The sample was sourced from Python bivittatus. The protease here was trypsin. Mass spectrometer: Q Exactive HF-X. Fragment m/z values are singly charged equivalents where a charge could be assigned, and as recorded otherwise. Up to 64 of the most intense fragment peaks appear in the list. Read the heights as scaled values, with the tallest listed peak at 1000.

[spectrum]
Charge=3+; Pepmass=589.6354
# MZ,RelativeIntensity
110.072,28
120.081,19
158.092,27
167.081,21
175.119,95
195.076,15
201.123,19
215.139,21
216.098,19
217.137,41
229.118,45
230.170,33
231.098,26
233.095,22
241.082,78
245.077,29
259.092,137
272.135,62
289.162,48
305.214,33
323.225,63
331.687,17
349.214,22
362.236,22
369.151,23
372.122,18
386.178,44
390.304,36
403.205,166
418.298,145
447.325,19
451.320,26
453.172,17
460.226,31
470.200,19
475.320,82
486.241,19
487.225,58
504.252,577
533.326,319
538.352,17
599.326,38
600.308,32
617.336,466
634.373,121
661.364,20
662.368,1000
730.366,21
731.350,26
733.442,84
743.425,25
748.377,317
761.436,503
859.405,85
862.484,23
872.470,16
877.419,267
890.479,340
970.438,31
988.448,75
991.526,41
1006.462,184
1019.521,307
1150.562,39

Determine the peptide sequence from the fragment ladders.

From precursor m/z 589.6354 and charge 3+, the neutral mass comes to 1765.884 Da.

y ladder, read from the C-terminal end, beginning with water plus a proton (19.018):
y1 175.119: +156.101 = R
y2 289.162: +114.043 = N
y3 403.205: +114.043 = N
y4 504.252: +101.047 = T
y5 617.336: +113.084 = L/I
y6 748.377: +131.041 = M
y7 877.419: +129.042 = E
y8 1006.462: +129.043 = E
Mass difference, last y ion to MH+: 760.43 = residues not identified by this step

b series, read from the N-terminus, beginning at a proton (1.007):
b1 418.298: +417.291 = L/I with the terminal +304.21
b2 533.326: +115.028 = D
b3 662.368: +129.042 = E
b4 761.436: +99.068 = V
b5 890.479: +129.043 = E
b6 1019.521: +129.042 = E
b7 1150.562: +131.041 = M

Answer: the peptide is (+304.21)-IDEVEEMLTNNR, with calculated mass 1765.884 Da. Telling L from I takes more than these masses.

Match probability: 0.99
Peak annotations: b3 662.368, y4 504.252, b4 761.436, y5 617.336, b5 890.479, b2 533.326, y6 748.377, b6 1019.521, y7 877.419, y8 1006.462, y3 403.205, b1 418.298, internal-EE 259.092, a3 634.373, y1 175.119, y7-18 859.405, a4 733.442, internal-EE-18 241.082, y8-18 988.448, y2-17 272.135, y4-17 487.225, y2 289.162, internal-EV 229.118, y3-17 386.178, a6 991.526, b7 1150.562, y5-18 599.326, a1 390.304, cleaved tag 305.214, y5-17 600.308, internal-DE 245.077, y1-17 158.092, internal-EE-28 231.098, y6-17 731.350, b4-18 743.425, a5 862.484, internal-LT 215.139, y6-18 730.366, internal-EV-28 201.123, internal-TN 216.098, y4-18 486.241, b5-18 872.470